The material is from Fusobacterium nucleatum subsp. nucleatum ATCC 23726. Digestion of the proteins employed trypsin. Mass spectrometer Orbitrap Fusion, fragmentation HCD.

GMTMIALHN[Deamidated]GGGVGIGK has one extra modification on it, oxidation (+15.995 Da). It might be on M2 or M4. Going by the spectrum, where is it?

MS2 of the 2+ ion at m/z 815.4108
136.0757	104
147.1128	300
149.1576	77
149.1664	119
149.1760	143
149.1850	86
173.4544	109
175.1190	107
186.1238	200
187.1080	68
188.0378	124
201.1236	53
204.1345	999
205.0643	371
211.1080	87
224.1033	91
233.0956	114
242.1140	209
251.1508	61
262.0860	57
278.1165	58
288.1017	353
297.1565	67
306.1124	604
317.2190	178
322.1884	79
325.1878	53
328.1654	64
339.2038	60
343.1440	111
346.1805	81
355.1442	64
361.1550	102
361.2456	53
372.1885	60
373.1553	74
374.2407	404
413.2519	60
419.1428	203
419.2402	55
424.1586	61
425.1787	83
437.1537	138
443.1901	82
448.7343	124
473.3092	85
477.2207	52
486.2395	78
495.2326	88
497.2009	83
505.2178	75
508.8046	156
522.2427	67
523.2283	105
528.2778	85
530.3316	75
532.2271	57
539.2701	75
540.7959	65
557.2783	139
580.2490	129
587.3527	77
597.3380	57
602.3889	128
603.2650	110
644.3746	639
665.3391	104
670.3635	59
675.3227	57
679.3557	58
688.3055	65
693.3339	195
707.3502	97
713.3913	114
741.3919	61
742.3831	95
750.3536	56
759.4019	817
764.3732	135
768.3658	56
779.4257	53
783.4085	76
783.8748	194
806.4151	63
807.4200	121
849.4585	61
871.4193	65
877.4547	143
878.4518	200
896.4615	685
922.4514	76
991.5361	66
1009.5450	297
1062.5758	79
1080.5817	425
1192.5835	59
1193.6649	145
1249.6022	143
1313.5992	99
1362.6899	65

The modified site is M2, giving GM[Oxidation]TMIALHN[Deamidated]GGGVGIGK. Take b2 at 205.0643 and b3 at 306.1124: this evidence fits M2 and not M4.

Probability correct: 0.99
Interpreted peaks: 147.11 is y1, 186.12 is y2-H2O, 187.11 is y2-NH3, 204.13 is y2, 205.06 is b2, 233.10 is internal TM, 242.11 is b3-CH4SO, 251.15 is internal LH, 278.12 is a3, 288.10 is b3-H2O, 306.11 is b3, 317.22 is y3, 322.19 is internal ALH, 346.18 is internal TMI, 373.16 is b4-CH4SO, 374.24 is y4, 419.14 is b4-H2O, 437.15 is b4, 448.73 is y10^2, 473.31 is y5, 486.24 is b5-CH4SO, 522.24 is b10^2, 530.33 is y6, 532.23 is b5-H2O, 540.80 is y12^2, 557.28 is b6-CH4SO, 587.35 is y7, 597.34 is y13^2, 603.27 is b6-H2O, 644.37 is y8, 670.36 is b7-CH4SO, 759.40 is y9, 783.41 is precursor-CH4SO^2, 807.42 is b8-CH4SO, 871.42 is b8, 896.46 is y10, 922.45 is b9-CH4SO, 1009.55 is y11, 1080.58 is y12, 1192.58 is b13-CH4SO, 1193.66 is y13, 1249.60 is b14-CH4SO, 1313.60 is b14, 1362.69 is b15-CH4SO